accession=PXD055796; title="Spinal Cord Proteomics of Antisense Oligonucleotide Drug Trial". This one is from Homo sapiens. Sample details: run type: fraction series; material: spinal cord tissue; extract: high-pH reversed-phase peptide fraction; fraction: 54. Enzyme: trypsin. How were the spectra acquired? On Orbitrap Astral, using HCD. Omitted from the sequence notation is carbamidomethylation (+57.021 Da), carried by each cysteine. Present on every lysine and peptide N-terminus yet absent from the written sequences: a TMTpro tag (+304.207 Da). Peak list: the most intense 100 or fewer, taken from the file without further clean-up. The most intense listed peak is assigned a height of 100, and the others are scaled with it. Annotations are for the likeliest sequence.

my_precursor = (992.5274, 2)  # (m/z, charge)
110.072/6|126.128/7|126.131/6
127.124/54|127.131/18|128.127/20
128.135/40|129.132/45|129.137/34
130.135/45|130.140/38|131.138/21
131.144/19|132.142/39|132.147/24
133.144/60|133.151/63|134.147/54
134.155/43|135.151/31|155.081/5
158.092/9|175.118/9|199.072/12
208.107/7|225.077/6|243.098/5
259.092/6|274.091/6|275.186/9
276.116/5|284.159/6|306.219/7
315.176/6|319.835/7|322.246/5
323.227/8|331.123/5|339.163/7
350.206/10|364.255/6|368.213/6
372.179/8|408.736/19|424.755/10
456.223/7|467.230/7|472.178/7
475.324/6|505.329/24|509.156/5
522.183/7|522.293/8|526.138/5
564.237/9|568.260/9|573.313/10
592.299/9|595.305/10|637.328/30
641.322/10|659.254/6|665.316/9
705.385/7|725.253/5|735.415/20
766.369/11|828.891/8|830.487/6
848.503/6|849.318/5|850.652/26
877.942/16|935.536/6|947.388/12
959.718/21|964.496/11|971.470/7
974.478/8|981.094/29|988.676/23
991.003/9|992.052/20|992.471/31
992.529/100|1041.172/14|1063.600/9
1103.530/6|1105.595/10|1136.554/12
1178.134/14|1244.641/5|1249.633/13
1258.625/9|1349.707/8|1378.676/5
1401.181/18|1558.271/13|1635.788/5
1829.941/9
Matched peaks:
y(1) +R 175.118
y(3) +YE 467.230
y(5) +AV 637.328
y(6) +E 766.369
y(9) +QEL 1136.554
y(10) +L 1249.633
y(11) +E 1378.676
b(2) +SL 505.329
b(4) +TE 735.415
b(5) +L 848.503
b(7) +QE 1105.595
y(1)-NH3 158.092
b(5)-H2O 830.487
a(1) 364.255
parent++ 992.529
reporter 126.128
reporter 126.131
reporter 127.124
reporter 127.131
reporter 128.127
reporter 128.135
reporter 129.132
reporter 129.137
reporter 130.135
reporter 130.140
reporter 131.138
reporter 131.144
reporter 132.142
reporter 132.147
reporter 133.144
reporter 133.151
reporter 134.147
reporter 134.155
reporter 135.151
Sequence: SLTELQELEAVYER
Probability: 0.99
Modifications: only the fixed ones; Molecular formula: C81[13C]7H143N19[15N]2O30; Calculated mass: 1983.0485 Da; Precursor mass error: -4.2 ppm; Explained intensity: 59%; Bond coverage: 9 of 13; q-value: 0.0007; Protein: Conserved oligomeric Golgi complex subunit 4 (COG4, Q9H9E3); Location: 35-48; Species: Homo sapiens; Order taken from the database: S1-L2, Q6-E7, A10-V11, Y12-E13